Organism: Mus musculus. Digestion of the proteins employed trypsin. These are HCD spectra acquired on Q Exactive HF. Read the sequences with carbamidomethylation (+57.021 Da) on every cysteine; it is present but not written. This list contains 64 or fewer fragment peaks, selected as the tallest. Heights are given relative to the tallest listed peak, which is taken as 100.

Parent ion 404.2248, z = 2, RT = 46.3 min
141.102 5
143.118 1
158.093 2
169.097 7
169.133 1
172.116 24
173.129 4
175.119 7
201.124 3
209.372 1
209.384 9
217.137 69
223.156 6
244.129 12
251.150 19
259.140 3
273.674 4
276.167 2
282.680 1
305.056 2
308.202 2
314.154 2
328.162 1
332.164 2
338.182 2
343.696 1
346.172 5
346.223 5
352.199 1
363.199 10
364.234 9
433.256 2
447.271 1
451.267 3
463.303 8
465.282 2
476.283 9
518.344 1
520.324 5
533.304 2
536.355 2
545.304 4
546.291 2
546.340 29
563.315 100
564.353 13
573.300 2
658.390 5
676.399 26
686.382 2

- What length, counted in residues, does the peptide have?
  It contains 7 residues.

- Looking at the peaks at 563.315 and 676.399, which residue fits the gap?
  The gap comes to 113.084. The residue that fits is leucine or isoleucine (L/I), residue mass 113.084.

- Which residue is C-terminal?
  Arginine (R)

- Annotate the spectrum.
  175.12 [y1]; 276.17 [y2]; 363.20 [y3]; 476.28 [y4]; 563.32 [y5]; 676.40 [y6]; 332.16 [b3]; 158.09 [y1-NH3]; 259.14 [y2-NH3]; 346.17 [y3-NH3]; 545.30 [y5-H2O]; 546.29 [y5-NH3]; 658.39 [y6-H2O]; 314.15 [b3-H2O]; 217.14 [a2]; 173.13 [LS-CO internal]; 201.12 [LS internal]

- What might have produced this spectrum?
  MLSLSTR [secure]

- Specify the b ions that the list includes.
  b3.

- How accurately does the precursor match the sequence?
  The error is +3.7 ppm, given a calculated m/z of 404.2233.

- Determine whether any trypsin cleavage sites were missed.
  Zero missed sites.

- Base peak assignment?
  m/z 563.315, ion y5, the last 5 residues (SLSTR), charge 1+.